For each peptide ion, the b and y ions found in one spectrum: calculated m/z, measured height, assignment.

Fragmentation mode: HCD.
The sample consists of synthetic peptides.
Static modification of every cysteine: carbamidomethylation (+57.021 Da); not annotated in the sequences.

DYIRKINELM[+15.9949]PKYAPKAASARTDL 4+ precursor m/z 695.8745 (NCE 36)
132.102 7 y(1)+
279.098 14 b(2)+
466.762 3 y(9)++
504.278 3 y(4)+
515.288 18 y(10)++
516.777 8 b(8)++
548.283 9 b(4)+
550.807 10 y(11)++
573.319 11 b(9)++
575.315 14 y(5)+
632.338 5 y(12)++
646.837 8 b(10)++
662.347 65 y(6)+
676.378 15 b(5)+
683.371 10 b(17)+++
696.386 100 y(13)++
733.384 73 y(7)+
744.912 32 y(14)++
789.462 6 b(6)+
804.421 98 y(8)+
818.430 5 y(15)++
845.456 8 b(22)+++
876.461 9 b(14)++
903.505 8 b(7)+
932.516 15 y(9)+
1029.569 31 y(10)+
1032.547 8 b(8)+
1100.606 8 y(11)+
1263.669 7 y(12)+
1292.667 6 b(10)+

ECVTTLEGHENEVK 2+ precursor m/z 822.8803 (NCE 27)
147.113 39 y(1)+
246.181 24 y(2)+
290.081 46 b(2)+
389.149 38 b(3)+
628.810 29 y(11)++
678.344 28 y(12)++
700.293 14 b(12)++
755.368 18 y(6)+
758.359 50 y(13)++
812.390 62 y(7)+
941.432 72 y(8)+
1054.516 51 y(9)+
1155.564 55 y(10)+
1256.612 100 y(11)+
1355.680 28 y(12)+
1399.579 23 b(12)+

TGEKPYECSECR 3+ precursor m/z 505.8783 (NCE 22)
159.076 36 b(2)+
335.150 17 y(2)+
356.131 41 y(5)++
403.190 34 b(7)++
464.192 20 y(3)+
551.224 77 y(4)+
614.758 45 y(9)++
679.279 75 y(10)++
707.790 100 y(11)++
711.255 70 y(5)+
805.373 20 b(7)+

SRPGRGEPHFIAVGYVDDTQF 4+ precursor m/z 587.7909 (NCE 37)
166.086 87 y(1)+
244.140 13 b(2)+
294.145 6 y(2)+
325.502 12 b(9)+++
370.694 16 b(7)++
374.525 20 b(10)+++
435.899 12 b(12)+++
487.749 75 b(9)++
561.284 61 b(10)++
617.826 45 b(11)++
653.344 72 b(12)++
702.878 17 b(13)++
731.389 100 b(14)++
740.380 7 b(7)+
812.921 19 b(15)++

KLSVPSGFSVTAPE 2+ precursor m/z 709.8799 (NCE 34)
148.060 6 y(1)+
242.186 1 b(2)+
245.113 100 y(2)+
316.150 5 y(3)+
329.218 1 b(3)+
408.734 1 b(8)++
428.287 5 b(4)+
452.250 1 b(9)++
525.340 1 b(5)+
552.308 1 b(11)++
612.372 1 b(6)+
669.393 1 b(7)+
816.461 3 b(8)+
903.493 3 b(9)+
991.473 1 y(10)+
1002.562 1 b(10)+
1090.542 1 y(11)+
1103.609 1 b(11)+
1174.647 6 b(12)+

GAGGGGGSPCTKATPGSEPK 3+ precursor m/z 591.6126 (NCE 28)
129.066 23 b(2)+
147.113 1 y(1)+
186.087 11 b(3)+
243.109 9 b(4)+
244.166 13 y(2)+
300.130 7 b(5)+
307.661 9 y(6)++
357.152 3 b(6)+
517.262 2 y(5)+
529.738 1 b(13)++
580.262 5 b(14)++
614.314 31 y(6)+
636.816 33 y(12)++
680.332 10 y(13)++
708.843 23 y(14)++
715.362 5 y(7)+
737.354 34 y(15)++
765.336 2 b(18)++
765.865 73 y(16)++
786.399 4 y(8)+
794.375 48 y(17)++
822.886 100 y(18)++
987.431 1 b(12)+
1272.625 2 y(12)+